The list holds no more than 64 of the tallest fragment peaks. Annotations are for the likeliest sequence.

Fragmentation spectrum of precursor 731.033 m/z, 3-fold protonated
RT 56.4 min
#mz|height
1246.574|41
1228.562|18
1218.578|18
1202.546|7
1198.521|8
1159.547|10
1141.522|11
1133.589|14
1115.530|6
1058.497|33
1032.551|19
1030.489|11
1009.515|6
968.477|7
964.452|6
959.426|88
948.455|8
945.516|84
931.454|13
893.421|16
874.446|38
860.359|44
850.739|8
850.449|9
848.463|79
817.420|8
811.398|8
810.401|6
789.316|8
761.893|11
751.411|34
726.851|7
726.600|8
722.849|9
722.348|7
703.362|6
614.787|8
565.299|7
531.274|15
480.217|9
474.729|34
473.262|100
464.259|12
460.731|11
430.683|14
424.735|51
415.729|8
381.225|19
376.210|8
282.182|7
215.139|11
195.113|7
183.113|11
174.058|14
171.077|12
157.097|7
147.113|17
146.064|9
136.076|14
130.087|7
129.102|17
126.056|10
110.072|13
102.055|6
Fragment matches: 147.113 -> y1 +K; 381.225 -> y3 +PH; 751.411 -> y7; 376.210 -> y7^2; 848.463 -> y8 +P; 424.735 -> y8^2; 945.516 -> y9 +P; 473.262 -> y9^2; 1032.551 -> y10 +S; 1133.589 -> y11 +T; 789.316 -> b7; 860.359 -> b8 +A; 430.683 -> b8^2; 959.426 -> b9 +V; 480.217 -> b9^2; 1058.497 -> b10 +V; 1159.547 -> b11 +T; 1246.574 -> b12 +S; 129.102 -> y1-H2O; 130.087 -> y1-NH3; 415.729 -> y8-H2O^2; 464.259 -> y9-H2O^2; 1141.522 -> b11-H2O; 1228.562 -> b12-H2O; 614.787 -> b12-H2O^2; 811.398 -> b16-NH3^2; 195.113 -> PP internal; 565.299 -> PPPTTA internal; 110.072 -> imm(H)
Possible identities:
  [Carbamyl]-MNGDTRAAVVTSPPPTTAPHK 65%
  anything else 35%
Precursor neutral mass: 2190.077 Da

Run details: The sample analysed here came from Mus musculus. Experimental condition: strain: C57BL/10J; extract: SDS lysate, MED FASP LysC and trypsin digest. The proteins were cleaved with trypsin. Precursors were fragmented using HCD; instrument: Q Exactive HF.